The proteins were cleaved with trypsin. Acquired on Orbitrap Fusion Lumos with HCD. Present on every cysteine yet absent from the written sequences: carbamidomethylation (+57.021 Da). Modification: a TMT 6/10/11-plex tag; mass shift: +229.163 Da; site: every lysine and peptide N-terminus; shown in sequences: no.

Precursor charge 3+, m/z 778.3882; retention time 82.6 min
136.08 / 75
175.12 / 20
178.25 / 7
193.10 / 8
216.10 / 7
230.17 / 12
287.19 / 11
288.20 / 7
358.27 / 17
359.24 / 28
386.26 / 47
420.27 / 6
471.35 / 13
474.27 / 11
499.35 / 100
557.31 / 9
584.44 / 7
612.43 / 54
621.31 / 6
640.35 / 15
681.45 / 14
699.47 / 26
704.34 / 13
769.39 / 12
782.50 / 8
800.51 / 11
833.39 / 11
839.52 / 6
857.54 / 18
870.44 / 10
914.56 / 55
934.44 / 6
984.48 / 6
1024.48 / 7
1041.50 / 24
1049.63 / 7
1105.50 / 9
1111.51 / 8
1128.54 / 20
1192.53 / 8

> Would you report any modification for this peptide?
Yes, as follows: oxidation on M15 and oxidation on M16.

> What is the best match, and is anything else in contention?
1) GVIISTGGYSGNTEM(+15.99)M(+15.99)DALR, probability 0.99

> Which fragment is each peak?
499.35  b3
136.08  immonium Y
914.56  b8
612.43  b4
386.26  b2
359.24  y3
699.47  b5
175.12  y1
857.54  b7
358.27  a2
681.45  b5-H2O
704.34  y6-CH4SO
471.35  a3
230.17  cleaved tag
287.19  b1
800.51  b6
474.27  y4
833.39  y7-CH4SO
1105.50  y10-CH4SO
557.31  y5-CH4SO
1192.53  y11-CH4SO
782.50  b6-H2O
584.44  a4
288.20  y2
216.10  int(NT)
934.44  y8-CH4SO
621.31  y5
839.52  b7-H2O

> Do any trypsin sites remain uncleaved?
Missed cleavages: none.

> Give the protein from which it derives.
Fumarate reductase/succinate dehydrogenase flavoprotein domain protein (Dhaf_1103, B8FZT9), residues 280 to 299.

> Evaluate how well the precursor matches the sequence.
Calculated m/z 778.3820 implies an error of +8.0 ppm.